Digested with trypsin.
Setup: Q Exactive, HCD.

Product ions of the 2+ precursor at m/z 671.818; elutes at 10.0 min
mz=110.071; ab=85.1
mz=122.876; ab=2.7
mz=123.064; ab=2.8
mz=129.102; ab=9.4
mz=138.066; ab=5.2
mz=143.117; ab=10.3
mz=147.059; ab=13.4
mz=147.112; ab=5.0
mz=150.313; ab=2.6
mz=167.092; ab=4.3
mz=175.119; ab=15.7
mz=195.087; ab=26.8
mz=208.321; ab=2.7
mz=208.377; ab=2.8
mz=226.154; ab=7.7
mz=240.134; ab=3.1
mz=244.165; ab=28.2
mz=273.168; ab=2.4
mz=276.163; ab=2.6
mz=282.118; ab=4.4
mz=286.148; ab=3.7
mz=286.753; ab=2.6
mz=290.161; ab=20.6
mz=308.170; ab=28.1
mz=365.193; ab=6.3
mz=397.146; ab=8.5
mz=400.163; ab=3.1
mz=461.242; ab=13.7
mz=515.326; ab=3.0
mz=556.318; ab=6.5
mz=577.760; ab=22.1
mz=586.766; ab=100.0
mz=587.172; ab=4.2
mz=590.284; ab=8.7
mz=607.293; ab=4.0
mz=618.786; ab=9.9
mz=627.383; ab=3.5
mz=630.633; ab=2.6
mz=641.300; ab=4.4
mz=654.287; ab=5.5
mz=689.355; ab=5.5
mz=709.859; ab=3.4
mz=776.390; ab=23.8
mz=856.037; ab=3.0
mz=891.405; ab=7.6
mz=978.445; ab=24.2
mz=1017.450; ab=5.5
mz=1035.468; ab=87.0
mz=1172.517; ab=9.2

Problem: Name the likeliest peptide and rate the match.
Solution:
  AVHGSDSVESAQR (99%)

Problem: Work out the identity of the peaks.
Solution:
ion	m/z
y1	175.119
y4	461.242
y5	590.284
y6	689.355
y7	776.390
y8	891.405
y9	978.445
y10	1035.468
y11	1172.517
y11++	586.766
b3	308.170
b4	365.193
b7	654.287
y2-NH3	286.148
y10-H2O	1017.450
y11-H2O++	577.760
b3-H2O	290.161
a2	143.117
internal-HG-CO	167.092
internal-HG	195.087
internal-HGS	282.118
internal-HGSD	397.146
immonium H	110.071

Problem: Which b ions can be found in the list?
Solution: b3, b4 and b7.

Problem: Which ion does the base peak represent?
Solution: Assignment for m/z 586.766: y11++, i.e. the last 11 residues (HGSDSVESAQR), charge 2+.

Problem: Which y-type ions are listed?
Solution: y1, y4, y5, y6, y7, y8, y9, y10 and y11.